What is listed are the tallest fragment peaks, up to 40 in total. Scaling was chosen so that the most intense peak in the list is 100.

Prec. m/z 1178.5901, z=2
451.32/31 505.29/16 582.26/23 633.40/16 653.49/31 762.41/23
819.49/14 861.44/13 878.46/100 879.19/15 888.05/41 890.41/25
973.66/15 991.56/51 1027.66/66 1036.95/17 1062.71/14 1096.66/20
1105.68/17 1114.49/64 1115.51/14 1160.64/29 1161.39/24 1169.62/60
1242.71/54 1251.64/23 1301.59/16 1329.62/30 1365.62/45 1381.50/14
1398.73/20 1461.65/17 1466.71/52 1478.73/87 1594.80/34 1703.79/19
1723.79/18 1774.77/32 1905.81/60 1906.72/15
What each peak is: y1 451.32; y2 582.26; y3 653.49; y5 878.46; y6 1027.66; y7 1114.49; y8 1251.64; y10 1365.62; y11 1466.71; y13 1594.80; y14 1723.79; b2 505.29; b3 633.40; b4 762.41; b5 819.49; b6 890.41; b7 991.56; b9 1105.68; b10 1242.71; b11 1329.62; b12 1478.73; b14 1703.79; b15 1774.77; b15++ 888.05; b16 1905.81; y5-NH3 861.44; y7-H2O 1096.66; b7-H2O 973.66; b12-NH3 1461.65; a11 1301.59; parent-H2O++ 1169.62; y7 13C 1115.51; b16 13C 1906.72
Assignment: [TMTpro]-SLQEGATGGHSC[Methylthio]PQAMK[TMTpro] 0.99
Precursor mass error: +1.1 ppm
Protein match: ALK tyrosine kinase receptor (ALK, Q9UM73)
Precursor neutral mass: 2355.166 Da

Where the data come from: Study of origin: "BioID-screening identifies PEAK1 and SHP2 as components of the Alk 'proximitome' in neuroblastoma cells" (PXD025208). Species sampled: Homo sapiens. The sample: strain: neuroblastoma cell line expressing inducible ALK-BirA*; material: cells; extract: streptavidin pull-down of biotinylated proteins. The digestion used trypsin. The instrument was Orbitrap Fusion Lumos, and the fragmentation method was CID. The fragment scans are low resolution (about ±0.5 m/z).